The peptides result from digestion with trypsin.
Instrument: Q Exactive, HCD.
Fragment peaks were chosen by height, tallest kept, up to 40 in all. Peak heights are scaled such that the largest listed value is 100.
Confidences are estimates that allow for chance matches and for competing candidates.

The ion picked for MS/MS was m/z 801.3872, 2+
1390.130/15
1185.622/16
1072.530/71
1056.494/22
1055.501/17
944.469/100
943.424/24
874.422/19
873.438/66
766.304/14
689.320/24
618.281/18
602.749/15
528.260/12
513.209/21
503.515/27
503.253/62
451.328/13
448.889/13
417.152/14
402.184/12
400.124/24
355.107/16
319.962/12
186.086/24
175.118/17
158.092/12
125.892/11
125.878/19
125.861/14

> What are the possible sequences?
QCANLQAAIADAEQR (confidence 99%)

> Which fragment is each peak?
944.469 is y9, 1072.530 is y10, 873.438 is y8, 503.253 is y4, 186.086 is internal AN, 689.320 is y6, 400.124 is b4-NH3, 513.209 is b5-NH3, 618.281 is y5, 1055.501 is y10-NH3, 175.118 is y1, 1185.622 is y11, 417.152 is b4, 158.092 is y1-NH3, 528.260 is y10-NH3++

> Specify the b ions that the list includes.
b4.